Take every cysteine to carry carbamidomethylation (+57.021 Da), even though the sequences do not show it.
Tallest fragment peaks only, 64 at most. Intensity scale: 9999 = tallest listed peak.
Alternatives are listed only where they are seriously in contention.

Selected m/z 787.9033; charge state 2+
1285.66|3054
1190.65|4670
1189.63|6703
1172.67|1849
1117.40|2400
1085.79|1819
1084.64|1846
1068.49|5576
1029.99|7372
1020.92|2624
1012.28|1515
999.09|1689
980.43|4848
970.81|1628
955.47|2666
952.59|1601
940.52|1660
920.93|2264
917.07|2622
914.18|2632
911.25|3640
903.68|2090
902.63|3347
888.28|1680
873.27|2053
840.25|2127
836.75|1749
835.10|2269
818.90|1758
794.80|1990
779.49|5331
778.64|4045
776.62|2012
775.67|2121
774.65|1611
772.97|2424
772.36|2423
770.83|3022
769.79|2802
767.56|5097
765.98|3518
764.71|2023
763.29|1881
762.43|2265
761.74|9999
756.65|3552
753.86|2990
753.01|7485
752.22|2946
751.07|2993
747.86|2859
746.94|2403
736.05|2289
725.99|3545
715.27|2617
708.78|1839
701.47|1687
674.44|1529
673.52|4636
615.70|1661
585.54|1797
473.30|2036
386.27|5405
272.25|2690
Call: NPFVEAMLSLSNPR
Probability: 0.90
Modified residues: none; Intensity explained: 24%; Cleavages seen: 4 of 13; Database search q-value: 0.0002; Order not fixed by the main ion series: N1-L8, S9-L10, P13-R14
Explained peaks: 272.25 y2 | 386.27 y3 | 473.30 y4 | 673.52 y6 | 902.63 b8 | 1189.63 b11 | 772.36 b7-17 | 1084.64 b10-18 | 1172.67 b11-17 | 1285.66 b12-18 | 778.64 prec-18(2+) | 674.44 y6 M+1 | 903.68 b8 M+1 | 1190.65 b11 M+1

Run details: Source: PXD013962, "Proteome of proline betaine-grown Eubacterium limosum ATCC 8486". Taxonomy: Eubacterium limosum. Recorded for this sample: strain: ATCC 8486; material: cells; medium: defined medium with 50 mM proline betaine; treatment: growth substrate proline betaine. Cleaved with trypsin. The spectra were recorded on Orbitrap Fusion. Fragment tolerance: 0.5 m/z.